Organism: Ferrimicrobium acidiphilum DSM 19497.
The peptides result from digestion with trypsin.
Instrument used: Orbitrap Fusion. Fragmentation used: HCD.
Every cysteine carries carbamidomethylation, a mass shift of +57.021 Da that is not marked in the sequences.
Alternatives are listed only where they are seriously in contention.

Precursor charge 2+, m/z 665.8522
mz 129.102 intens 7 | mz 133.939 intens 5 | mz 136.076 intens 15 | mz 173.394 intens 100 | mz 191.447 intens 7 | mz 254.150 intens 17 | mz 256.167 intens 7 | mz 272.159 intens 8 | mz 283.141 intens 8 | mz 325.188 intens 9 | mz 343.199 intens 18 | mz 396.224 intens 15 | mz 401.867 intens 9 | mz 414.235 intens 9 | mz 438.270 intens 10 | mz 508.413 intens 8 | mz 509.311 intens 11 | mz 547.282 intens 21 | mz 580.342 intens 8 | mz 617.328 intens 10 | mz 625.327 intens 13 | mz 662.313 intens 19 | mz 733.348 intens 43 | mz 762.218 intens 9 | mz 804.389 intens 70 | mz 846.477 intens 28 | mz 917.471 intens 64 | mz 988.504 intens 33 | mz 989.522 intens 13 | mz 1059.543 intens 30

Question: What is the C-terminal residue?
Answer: It is arginine (R).

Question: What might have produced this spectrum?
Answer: ASIAALAADAEATR 0.99

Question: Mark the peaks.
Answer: 547.282: y5 | 662.313: y6 | 733.348: y7 | 804.389: y8 | 917.471: y9 | 988.504: y10 | 1059.543: y11 | 272.159: b3 | 343.199: b4 | 414.235: b5 | 254.150: b3-H2O | 325.188: b4-H2O | 396.224: b5-H2O | 509.311: b6-H2O | 580.342: b7-H2O | 256.167: int(IAA)

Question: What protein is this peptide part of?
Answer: Aminotransferase (FEAC_05990, A0A0D8FWK7), residues 282 to 295.

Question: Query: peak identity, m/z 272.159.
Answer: m/z 272.159 is assigned as b3, that is, the first 3 residues (ASI), charge 1+.

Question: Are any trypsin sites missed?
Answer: It has none.

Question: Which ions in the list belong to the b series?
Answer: b3, b4 and b5.